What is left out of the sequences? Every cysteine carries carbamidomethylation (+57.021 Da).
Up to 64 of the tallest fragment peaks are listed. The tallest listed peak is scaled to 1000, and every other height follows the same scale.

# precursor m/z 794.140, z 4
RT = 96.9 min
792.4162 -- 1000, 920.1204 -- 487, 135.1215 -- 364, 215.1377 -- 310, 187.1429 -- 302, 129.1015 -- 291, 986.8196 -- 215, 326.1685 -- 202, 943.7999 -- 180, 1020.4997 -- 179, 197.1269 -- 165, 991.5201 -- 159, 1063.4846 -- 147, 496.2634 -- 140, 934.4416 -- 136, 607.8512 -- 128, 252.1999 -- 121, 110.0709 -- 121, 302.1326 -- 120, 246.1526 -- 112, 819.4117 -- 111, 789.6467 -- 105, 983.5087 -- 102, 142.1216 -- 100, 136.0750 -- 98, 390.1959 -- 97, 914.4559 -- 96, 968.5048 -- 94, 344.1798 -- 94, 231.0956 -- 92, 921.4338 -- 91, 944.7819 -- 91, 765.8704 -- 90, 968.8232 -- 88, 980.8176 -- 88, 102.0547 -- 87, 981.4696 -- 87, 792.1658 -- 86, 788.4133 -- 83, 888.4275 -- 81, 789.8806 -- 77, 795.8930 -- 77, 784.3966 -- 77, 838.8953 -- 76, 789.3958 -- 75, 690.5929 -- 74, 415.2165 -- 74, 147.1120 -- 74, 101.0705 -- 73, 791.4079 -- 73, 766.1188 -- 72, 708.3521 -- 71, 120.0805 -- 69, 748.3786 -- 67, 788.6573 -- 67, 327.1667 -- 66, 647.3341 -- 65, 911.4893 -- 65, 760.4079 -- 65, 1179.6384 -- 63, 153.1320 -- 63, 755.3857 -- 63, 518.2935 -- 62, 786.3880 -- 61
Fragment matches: y(1) at 147.1120, y(4) at 390.1959, y(5) at 518.2935, y(6) at 647.3341, y(7) at 748.3786, y(8) at 819.4117, y(9) at 934.4416, y(10) at 1063.4846, y(15)(2+) at 838.8953, y(16)(2+) at 888.4275, y(25)(3+) at 920.1204, y(26)(3+) at 943.7999, y(27)(3+) at 986.8196, y(28)(3+) at 1020.4997, b(2) at 215.1377, b(3) at 344.1798, b(4) at 415.2165, y(1)-18 at 129.1015, b(2)-18 at 197.1269, b(3)-18 at 326.1685, a(2) at 187.1429, p-18(4+) at 789.3958, internal-TEA at 302.1326, internal-APAS at 327.1667, imm E at 102.0547, p-18(4+) iso1 at 789.6467
Leading candidate: ITEAPASEKEIVEVKEENIEDATEKGGEK with an M+1 precursor
Confidence: 0.85
Runners-up: ITEAPASEKEIVEVKEEN(+0.98)IEDATEKGGEK (prob. 0.05)
Molecular formula: C134H222N34O54
Share of listed intensity explained: 46%
Cleavages seen: 14 of 28
From protein: High mobility group nucleosome-binding domain-containing protein 5 (HMGN5, P82970)
Protein positions: 87-115
Taxon: Homo sapiens
Observed mass: 3172.531 Da (M+1 peak)

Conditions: Sample organism: Homo sapiens. Proteins were proteolysed with trypsin. The experiment used HCD for fragmentation.